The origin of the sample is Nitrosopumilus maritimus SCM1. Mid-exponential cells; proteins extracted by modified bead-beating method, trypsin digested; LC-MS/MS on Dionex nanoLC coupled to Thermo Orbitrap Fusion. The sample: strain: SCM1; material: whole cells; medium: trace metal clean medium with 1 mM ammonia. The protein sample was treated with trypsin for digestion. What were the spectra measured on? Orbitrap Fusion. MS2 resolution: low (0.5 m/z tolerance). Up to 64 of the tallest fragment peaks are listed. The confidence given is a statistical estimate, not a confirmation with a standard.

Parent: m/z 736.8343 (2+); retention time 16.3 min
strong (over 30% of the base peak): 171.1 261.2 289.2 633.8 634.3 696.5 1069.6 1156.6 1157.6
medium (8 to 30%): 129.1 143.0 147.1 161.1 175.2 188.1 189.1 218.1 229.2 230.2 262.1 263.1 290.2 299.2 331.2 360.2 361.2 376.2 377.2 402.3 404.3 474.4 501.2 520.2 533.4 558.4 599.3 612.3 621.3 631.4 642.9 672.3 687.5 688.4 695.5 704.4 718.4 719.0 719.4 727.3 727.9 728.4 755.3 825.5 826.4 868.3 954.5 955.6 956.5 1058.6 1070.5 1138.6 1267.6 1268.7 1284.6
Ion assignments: 1156.6 = y10 | 289.2 = y3 or a3 | 1069.6 = y9 | 1157.6 = y10 iso1 | 171.1 = b2-H2O | 633.8 = y11-H2O 2+ | 696.5 = y6 | 402.3 = y4 | 954.5 = y8 | 533.4 = y5 | 825.5 = y7 | 299.2 = b3-H2O | 147.1 = y1 | 727.9 = precursor-H2O 2+ | 218.1 = y2 | 129.1 = y1-H2O | 376.2 = a4 | 1267.6 = y11-NH3 | 955.6 = y8 iso1 | 1284.6 = y11 | 1070.5 = y9 iso1 | 189.1 = b2 | 161.1 = a2 | 404.3 = b4 | 826.4 = y7 iso1 | 1268.7 = y11-NH3 iso1 | 501.2 = b5-H2O | 642.9 = y11 2+ | 1138.6 = y10-H2O
Top candidate: STQSDEEYMIAAK
Match confidence: 0.99
PTMs: none
Explained intensity: 61%
Organism: Nitrosopumilus maritimus
Residues whose order the peaks leave open: S1-T2, I10-A11